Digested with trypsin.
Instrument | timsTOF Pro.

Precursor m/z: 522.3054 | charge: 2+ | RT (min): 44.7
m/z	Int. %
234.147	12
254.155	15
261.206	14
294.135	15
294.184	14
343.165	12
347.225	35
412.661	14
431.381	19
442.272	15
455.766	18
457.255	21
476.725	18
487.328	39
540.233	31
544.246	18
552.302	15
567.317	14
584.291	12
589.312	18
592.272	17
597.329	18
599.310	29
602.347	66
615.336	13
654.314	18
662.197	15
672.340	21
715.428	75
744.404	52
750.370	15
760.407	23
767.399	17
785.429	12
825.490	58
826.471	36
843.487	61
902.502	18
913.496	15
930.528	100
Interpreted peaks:
487.328	y4
602.347	y5
715.428	y6
843.487	y7
930.528	y8
442.272	b4
825.490	y7-H2O
826.471	y7-NH3
913.496	y8-NH3
457.255	y8-NH3++
654.314	b6-NH3
767.399	b7-NH3
Assignment: ISQLDNLLK (prob. 99%)
Calculated monoisotopic mass: 1042.6023 Da | Precursor error: -5.8 ppm | Share of listed intensity explained: 50% | Backbone bonds with an ion: 5 of 8 | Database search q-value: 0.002 | Measured neutral mass: 1042.596 Da | Residues whose order the peaks leave open: N6-K9